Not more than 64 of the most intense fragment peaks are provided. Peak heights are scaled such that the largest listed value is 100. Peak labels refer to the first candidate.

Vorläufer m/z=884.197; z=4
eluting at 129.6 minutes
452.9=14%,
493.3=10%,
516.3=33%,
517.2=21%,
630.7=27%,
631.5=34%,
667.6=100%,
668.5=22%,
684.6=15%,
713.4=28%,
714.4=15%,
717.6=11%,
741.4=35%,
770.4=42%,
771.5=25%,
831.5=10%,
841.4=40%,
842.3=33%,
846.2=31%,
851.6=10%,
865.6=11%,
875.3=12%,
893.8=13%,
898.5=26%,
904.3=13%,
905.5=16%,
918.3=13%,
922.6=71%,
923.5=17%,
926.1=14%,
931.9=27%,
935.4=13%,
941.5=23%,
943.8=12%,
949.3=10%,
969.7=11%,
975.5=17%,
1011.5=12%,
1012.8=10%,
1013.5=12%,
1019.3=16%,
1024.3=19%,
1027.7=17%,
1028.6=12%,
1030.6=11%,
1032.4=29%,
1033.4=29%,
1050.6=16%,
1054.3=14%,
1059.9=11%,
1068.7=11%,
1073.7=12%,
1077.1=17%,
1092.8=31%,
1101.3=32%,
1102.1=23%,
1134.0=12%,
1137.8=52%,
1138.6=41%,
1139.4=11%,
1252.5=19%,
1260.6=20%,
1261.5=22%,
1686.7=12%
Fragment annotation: [(517.2, "y5"), (713.4, "y7"), (770.4, "y8"), (841.4, "y9"), (1068.7, "y11"), (667.6, "y14 2+"), (846.2, "y17 2+"), (1137.8, "y22 2+"), (516.3, "b3"), (741.4, "b6"), (904.3, "b7"), (1032.4, "b8"), (1260.6, "b9"), (1027.7, "b16 2+"), (1101.3, "b17 2+"), (1050.6, "y11-H2O"), (865.6, "y18-H2O 2+"), (922.6, "y19-H2O 2+ or b14 2+"), (714.4, "y7 13C"), (771.5, "y8 13C")]
Best hit: (+229.16)-NTAPAGYQC(+125.05)PSC(+125.05)NGPIFPPANLAGPVASALR (confidence 0.99)
PTMs: a TMT 6/10/11-plex tag on the N-terminus, N-ethylmaleimide on C9 and N-ethylmaleimide on C12; Calculated mass: 3532.7434 Da; Bonds covered: 13 of 30; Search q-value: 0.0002; Protein's organism: Mus musculus

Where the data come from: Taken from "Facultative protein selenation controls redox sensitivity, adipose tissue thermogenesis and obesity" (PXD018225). Taxonomy: Mus musculus. Tissue homogenized with TCEP and iodoacetamide or NEM alkylation, LysC/trypsin digestion, C18 SPE; nanoLC C18 180 min gradient, data-dependent MS/MS on Orbitrap (Fusion/Velos), some experiments with TMT SPS-MS3 quantitation. The peptides result from digestion with trypsin. Instrument: LTQ Orbitrap Velos; fragmentation: CID. Expect fragment mass errors of up to 0.5 m/z.